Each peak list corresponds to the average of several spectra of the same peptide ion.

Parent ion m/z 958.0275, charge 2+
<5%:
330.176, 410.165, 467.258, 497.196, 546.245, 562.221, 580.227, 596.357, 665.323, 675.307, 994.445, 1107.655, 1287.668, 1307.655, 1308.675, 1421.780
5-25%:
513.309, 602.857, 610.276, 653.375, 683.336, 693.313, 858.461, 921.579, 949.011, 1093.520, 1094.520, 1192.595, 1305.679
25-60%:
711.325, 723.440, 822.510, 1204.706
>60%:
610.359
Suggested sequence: LSFFDTPWVVLPPIQR (prob. 0.99)
Modifications: none
Theoretical neutral mass: 1914.0404 Da
Bond coverage: 8 of 15
Residues whose order the peaks leave open: L1-D5, P13-R16
Ion assignments:
- b3-H2O, 330.176
- int FFD, 410.165
- int SFFD, 497.196
- y4, 513.309
- y10 2+, 602.857
- b5, 610.276
- y5, 610.359
- y11 2+, 653.375
- a6, 683.336
- b6-H2O, 693.313
- b6, 711.325
- y6, 723.440
- y7, 822.510
- y8, 921.579
- prec-H2O 2+, 949.011
- b8, 994.445
- b9, 1093.520
- b9 13C, 1094.520
- y9, 1107.655
- b10, 1192.595
- y10, 1204.706
- b11-H2O, 1287.668
- b11, 1305.679

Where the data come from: The sample was sourced from Zea mays. Ion dissociation was performed by CID.